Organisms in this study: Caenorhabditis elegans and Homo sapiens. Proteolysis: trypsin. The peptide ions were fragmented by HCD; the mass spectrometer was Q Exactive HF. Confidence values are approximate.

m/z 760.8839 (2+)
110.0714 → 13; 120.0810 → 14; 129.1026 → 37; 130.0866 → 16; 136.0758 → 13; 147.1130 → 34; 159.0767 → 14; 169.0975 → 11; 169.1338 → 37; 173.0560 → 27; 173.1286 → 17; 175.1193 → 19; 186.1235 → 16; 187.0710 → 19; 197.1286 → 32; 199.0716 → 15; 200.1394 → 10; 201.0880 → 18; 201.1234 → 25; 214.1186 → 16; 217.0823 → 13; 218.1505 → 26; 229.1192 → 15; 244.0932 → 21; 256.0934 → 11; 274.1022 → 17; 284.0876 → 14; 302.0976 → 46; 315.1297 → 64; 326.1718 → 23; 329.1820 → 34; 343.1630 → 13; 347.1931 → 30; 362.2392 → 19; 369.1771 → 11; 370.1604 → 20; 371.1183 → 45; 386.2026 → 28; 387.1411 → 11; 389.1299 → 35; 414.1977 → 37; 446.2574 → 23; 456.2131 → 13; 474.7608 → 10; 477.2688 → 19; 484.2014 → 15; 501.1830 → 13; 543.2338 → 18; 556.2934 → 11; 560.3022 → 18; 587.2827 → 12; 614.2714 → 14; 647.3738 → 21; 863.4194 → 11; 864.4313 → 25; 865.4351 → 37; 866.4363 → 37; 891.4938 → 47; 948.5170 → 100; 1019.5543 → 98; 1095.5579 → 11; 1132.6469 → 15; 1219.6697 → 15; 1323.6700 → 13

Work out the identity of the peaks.
120.08 -> imm. F | 129.10 -> y1-H2O+ | 130.09 -> y1-NH3+ | 147.11 -> y1+ | 159.08 -> GE-CO internal | 173.06 -> b2+ | 173.13 -> SL-CO internal | 187.07 -> GE internal | 199.07 -> ES-H2O internal | 201.12 -> SL internal | 217.08 -> ES internal | 229.12 -> LD internal | 274.10 -> a3+ | 284.09 -> b3-H2O+ | 302.10 -> b3+ | 329.18 -> SLAG internal | 362.24 -> y3+ | 371.12 -> b4-H2O+ | 389.13 -> b4+ | 474.76 -> y9++ | 477.27 -> y4+ | 484.20 -> b5-H2O+ | 647.37 -> y6+ | 891.49 -> y8+ | 948.52 -> y9+ | 1019.55 -> y10+ | 1132.65 -> y11+ | 1219.67 -> y12+

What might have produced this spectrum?
DGESLAGPFGLDSKK
Est. probability: 99%

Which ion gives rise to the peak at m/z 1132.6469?
mz=1132.6469; ion=y11+; description=the last 11 residues (LAGPFGLDSKK), charge 1+

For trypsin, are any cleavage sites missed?
The number of missed sites is 1: after K14.